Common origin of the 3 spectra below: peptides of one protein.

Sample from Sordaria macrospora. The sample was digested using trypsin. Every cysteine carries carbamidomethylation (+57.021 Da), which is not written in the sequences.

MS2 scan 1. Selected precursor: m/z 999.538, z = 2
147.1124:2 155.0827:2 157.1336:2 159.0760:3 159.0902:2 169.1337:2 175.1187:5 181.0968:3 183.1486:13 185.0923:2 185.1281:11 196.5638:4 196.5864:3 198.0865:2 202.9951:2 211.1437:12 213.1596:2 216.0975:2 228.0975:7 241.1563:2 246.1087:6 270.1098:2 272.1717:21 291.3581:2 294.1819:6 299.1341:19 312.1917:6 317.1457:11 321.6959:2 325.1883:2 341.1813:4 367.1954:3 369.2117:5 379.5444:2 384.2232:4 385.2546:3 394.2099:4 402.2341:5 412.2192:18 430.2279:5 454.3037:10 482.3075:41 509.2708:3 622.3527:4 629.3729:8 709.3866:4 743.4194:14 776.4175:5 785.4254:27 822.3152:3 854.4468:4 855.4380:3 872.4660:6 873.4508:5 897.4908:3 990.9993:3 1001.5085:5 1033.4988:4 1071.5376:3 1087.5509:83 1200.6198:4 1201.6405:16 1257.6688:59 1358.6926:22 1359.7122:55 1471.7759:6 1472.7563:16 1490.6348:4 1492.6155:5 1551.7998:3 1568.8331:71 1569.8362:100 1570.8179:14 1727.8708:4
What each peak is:
y1: 175.1187
y2: 272.1717
y3: 385.2546
y4: 482.3075
y5: 629.3729
y6: 743.4194
y7: 872.4660
y9: 1087.5509
y10: 1200.6198
y11: 1257.6688
y12: 1358.6926
y13: 1471.7759
y14: 1568.8331
b2: 185.1281
b5: 430.2279
y7-H2O: 854.4468
y7-NH3: 855.4380
y14-NH3: 1551.7998
y14-NH3^2: 776.4175
b5-H2O: 412.2192
b6-H2O: 509.2708
b7-H2O: 622.3527
a2: 157.1336
a5: 402.2341
int. AS: 159.0760
int. PL-CO: 183.1486
int. SQ-H2O: 198.0865
int. PL: 211.1437
int. SQ: 216.0975
int. SGT-H2O: 228.0975
int. SGT: 246.1087
int. TPL-H2O: 294.1819
int. TPL: 312.1917
int. ASGT: 317.1457
int. GTPL: 369.2117
y14 M+1: 1569.8362
Call: IASGTPLTGISQENFPLPR [0.99]

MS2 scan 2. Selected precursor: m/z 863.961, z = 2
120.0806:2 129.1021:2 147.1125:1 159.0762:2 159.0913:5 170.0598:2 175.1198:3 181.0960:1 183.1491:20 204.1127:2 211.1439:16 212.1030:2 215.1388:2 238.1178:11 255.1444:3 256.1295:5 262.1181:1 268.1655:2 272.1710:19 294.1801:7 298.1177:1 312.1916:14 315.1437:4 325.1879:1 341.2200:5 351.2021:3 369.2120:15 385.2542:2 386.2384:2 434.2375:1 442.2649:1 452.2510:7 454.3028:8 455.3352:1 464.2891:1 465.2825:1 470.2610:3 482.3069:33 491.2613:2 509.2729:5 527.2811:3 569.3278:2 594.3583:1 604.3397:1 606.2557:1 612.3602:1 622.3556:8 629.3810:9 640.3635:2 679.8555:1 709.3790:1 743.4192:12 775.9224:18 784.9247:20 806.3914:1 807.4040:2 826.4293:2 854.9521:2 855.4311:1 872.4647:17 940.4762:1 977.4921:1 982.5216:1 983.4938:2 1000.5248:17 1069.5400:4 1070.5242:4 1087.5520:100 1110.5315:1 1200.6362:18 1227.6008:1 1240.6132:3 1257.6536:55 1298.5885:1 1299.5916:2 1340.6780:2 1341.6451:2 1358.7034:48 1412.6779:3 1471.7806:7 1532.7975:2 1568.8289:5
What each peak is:
y1: 175.1198
y2: 272.1710
y3: 385.2542
y4: 482.3069
y5: 629.3810
y6: 743.4192
y7: 872.4647
y8: 1000.5248
y9: 1087.5520
y10: 1200.6362
y11: 1257.6536
y12: 1358.7034
y12^2: 679.8555
y13: 1471.7806
y14: 1568.8289
y14^2: 784.9247
b2: 159.0762
b3: 256.1295
b4: 369.2120
b5: 470.2610
b6: 527.2811
b7: 640.3635
y2-NH3: 255.1444
y4-NH3: 465.2825
y8-NH3: 983.4938
y9-H2O: 1069.5400
y9-NH3: 1070.5242
y12-H2O: 1340.6780
y14-H2O^2: 775.9224
b3-H2O: 238.1178
b4-H2O: 351.2021
b5-H2O: 452.2510
b6-H2O: 509.2729
b7-H2O: 622.3556
b8-H2O: 709.3790
b12-H2O: 1227.6008
a4: 341.2200
a5: 442.2649
parent-H2O^2: 854.9521
int. PL-CO: 183.1491
int. PL: 211.1439
int. LT: 215.1388
int. NF: 262.1181
int. TPL-H2O: 294.1801
int. TPL: 312.1916
int. PLTGIS: 569.3278
imm F: 120.0806
Call: GTPLTGISQENFPLPR [0.99]

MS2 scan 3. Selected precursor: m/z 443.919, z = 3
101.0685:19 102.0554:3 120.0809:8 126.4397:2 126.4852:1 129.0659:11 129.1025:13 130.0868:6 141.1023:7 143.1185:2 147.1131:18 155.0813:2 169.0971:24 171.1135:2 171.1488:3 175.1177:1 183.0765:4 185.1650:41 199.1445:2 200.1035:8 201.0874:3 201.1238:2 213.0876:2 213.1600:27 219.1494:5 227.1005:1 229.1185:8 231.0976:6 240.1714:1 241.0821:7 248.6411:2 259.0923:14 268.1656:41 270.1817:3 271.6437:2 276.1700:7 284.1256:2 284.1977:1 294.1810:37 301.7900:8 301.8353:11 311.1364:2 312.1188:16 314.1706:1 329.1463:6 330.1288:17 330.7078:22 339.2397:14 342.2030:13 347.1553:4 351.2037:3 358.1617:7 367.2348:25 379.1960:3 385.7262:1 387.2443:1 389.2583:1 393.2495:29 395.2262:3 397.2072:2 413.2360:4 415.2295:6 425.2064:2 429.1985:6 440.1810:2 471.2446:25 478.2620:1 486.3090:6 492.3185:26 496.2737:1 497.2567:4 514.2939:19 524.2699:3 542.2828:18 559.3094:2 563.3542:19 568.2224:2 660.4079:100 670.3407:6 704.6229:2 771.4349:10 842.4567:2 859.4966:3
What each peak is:
y1: 147.1131
y2: 294.1810
y3: 393.2495
y4: 492.3185
y5: 563.3542
y6: 660.4079
y6^2: 330.7078
y8: 859.4966
b2: 213.1600
b3: 342.2030
b4: 471.2446
b5: 542.2828
b6: 670.3407
y1-H2O: 129.1025
y1-NH3: 130.0868
y2-H2O: 276.1700
y7-NH3: 771.4349
b5-H2O: 524.2699
a2: 185.1650
int. PA-CO: 141.1023
int. AV-CO: 143.1185
int. PA: 169.0971
int. AV: 171.1135
int. VV-CO: 171.1488
int. EA-H2O: 183.0765
int. VV: 199.1445
int. AQ: 200.1035
int. EA: 201.0874
int. VE-CO: 201.1238
int. VE: 229.1185
int. EE-CO: 231.0976
int. EE-H2O: 241.0821
int. EE: 259.0923
int. PAV: 268.1656
int. AVV: 270.1817
int. EAQ-H2O: 311.1364
int. EEA-H2O: 312.1188
int. EAQ: 329.1463
int. EEA: 330.1288
int. VEE: 358.1617
int. PAVV: 367.2348
int. VEEA: 429.1985
imm E: 102.0554
imm F: 120.0809
Call: LVEEAQPAVVFK [0.99]

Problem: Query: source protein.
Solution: TauD/TfdA-like domain-containing protein (SMACR_02737, A0A8S9A6P8).

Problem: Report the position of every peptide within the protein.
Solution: LVEEAQPAVVFK (6-17), IASGTPLTGISQENFPLPR (97-115), GTPLTGISQENFPLPR (100-115).

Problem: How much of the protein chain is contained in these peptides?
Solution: 8% coverage, from 31 of 404 residues.